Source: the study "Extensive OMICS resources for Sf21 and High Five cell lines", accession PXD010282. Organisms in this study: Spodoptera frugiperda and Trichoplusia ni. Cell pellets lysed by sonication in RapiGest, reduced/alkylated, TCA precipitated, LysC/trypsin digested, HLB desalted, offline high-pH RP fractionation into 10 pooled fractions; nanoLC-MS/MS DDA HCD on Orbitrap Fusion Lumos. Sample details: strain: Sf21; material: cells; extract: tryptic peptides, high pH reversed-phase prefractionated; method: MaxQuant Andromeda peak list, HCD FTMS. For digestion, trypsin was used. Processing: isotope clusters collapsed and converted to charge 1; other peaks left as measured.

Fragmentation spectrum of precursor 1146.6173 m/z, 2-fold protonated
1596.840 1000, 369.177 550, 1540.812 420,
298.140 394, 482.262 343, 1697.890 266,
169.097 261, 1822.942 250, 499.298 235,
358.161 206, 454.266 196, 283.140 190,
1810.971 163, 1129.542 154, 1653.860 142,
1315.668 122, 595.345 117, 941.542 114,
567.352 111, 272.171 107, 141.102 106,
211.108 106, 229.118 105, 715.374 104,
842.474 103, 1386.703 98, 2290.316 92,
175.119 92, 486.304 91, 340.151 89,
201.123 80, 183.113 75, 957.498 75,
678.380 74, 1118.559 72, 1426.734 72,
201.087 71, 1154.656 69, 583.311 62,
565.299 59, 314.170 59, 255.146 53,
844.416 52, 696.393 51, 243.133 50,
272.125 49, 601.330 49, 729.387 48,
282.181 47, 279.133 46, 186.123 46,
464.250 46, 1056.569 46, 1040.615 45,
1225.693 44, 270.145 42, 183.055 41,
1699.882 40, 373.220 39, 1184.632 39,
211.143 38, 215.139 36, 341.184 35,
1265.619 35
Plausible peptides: {"PAEALLTPLAMQVLESEPQVR": "high"}
Modifications: none
Molecular formula: C101H170N26O32S
Calculated mass: 2291.2195 Da
Error: +0.2 ppm
Intensity explained: 61%
Cleavages seen: 15 of 20
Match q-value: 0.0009
Observed mass: 2291.220 Da
Peaks accounted for: 141.102 = a2+; 169.097 = b2+; 175.119 = y1+; 201.087 = internal AE; 211.143 = internal PL; 215.139 = internal LT; 243.133 = internal LE; 270.145 = a3+; 272.125 = internal AEA; 282.181 = internal PLA; 298.140 = b3+; 314.170 = internal EAL; 341.184 = a4+; 369.177 = b4+; 454.266 = a5+; 464.250 = b5-H2O+; 482.262 = b5+; 499.298 = y4+; 567.352 = a6+; 595.345 = b6+; 678.380 = b7-H2O+; 696.393 = b7+; 715.374 = y6+; 844.416 = y7+; 957.498 = y8+; 1056.569 = y9+; 1184.632 = y10+; 1315.668 = y11+; 1386.703 = y12+; 1596.840 = y14+; 1697.890 = y15+; 1810.971 = y16+